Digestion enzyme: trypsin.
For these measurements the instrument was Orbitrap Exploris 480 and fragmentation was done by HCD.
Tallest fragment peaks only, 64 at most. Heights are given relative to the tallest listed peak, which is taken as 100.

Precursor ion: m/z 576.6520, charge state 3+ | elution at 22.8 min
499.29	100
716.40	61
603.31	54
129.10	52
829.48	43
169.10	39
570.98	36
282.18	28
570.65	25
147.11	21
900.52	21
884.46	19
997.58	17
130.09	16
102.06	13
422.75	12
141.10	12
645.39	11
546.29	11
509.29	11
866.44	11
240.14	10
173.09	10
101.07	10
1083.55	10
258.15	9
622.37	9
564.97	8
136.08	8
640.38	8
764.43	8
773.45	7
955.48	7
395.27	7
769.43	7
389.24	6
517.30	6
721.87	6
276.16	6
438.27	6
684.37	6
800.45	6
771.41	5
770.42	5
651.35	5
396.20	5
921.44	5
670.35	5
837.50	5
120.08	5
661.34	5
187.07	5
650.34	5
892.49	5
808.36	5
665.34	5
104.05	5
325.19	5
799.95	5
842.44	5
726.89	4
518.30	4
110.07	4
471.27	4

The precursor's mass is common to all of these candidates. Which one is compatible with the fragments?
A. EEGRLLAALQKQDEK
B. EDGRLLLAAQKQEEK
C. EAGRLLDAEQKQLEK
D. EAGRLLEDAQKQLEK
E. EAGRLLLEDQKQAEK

EAGRLLEDAQKQLEK (D). b and y ions matched in the spectrum: 5 for A, 6 for B, 13 for C, 16 for D and 6 for E.

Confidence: 99%
Marked peaks: y4-H2O (499.29); y1-H2O (129.10); p-NH3(3+) (570.98); p-H2O(3+) (570.65); y1 (147.11); b8 (884.46); y1-NH3 (130.09); a1 (102.06); y7(2+) (422.75); y5 (645.39); b5-H2O (509.29); b8-H2O (866.44); a2 (173.09); imm(Q) (101.07); b10 (1083.55); y2-H2O (258.15); b6-H2O (622.37); b6 (640.38); y13(2+) (764.43); y6 (773.45); b9 (955.48); b7 (769.43); y3 (389.24); y4 (517.30); y2 (276.16); y14(2+) isotope (800.45); b4-H2O (396.20); b12(2+) (670.35); b12-H2O(2+) (661.34); internal DA (187.07); y14(2+) (799.95); b13(2+) (726.89); y8-H2O(2+) (471.27)